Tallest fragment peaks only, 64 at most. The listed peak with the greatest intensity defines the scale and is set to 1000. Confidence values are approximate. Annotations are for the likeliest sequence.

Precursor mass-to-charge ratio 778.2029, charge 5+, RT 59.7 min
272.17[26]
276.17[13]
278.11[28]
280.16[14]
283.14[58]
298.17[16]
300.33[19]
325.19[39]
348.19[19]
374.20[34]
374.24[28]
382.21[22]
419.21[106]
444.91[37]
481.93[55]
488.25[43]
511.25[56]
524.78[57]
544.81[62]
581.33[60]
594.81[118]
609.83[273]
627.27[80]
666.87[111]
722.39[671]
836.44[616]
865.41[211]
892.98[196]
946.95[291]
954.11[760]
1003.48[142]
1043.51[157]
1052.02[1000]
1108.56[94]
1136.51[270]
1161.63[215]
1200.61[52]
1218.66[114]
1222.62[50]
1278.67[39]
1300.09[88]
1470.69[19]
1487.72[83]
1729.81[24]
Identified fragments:
y3 +NIK	374.24
y9++	594.81
y12 +PSD	1487.72
y14 +NQ	1729.81
y14++	865.41
y15++ +Y	946.95
y16++ +L	1003.48
y17++ +P	1052.02
y18++ +L	1108.56
y20++ +VE	1222.62
b10++	524.78
b11 +L	1161.63
b11++	581.33
b12 +G	1218.66
b12++	609.83
b14++ +PQ	722.39
b14+++	481.93
b16++ +VE	836.44
b17++ +L	892.98
y12-NH3	1470.69
y17-NH3++	1043.51
internal YN	278.11
internal GPQ	283.14
internal PQV	325.19
internal GPQV	382.21
internal PLYN	488.25
First choice: AEAAHRILEGLGPQVELPLYNQPSDTRQYHENIK, probability 90%
Chemical formula: C171H268N50O54
Calculated mass: 3885.9762 Da
Precursor error: +0.5 ppm
Explained intensity: 72%
Residues the ladder does not order: A1-G10, P13-Q14, V15-E16, N21-Q22, P23-D25, T26-E31, N32-K34

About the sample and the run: Origin (species): Mus musculus. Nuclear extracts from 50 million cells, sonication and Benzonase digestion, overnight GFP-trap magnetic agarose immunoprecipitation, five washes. The sample: material: nuclear extract; extract: GFP-trap immunoprecipitate. Proteins were digested with trypsin. Data were collected with HCD fragmentation on Q Exactive HF-X.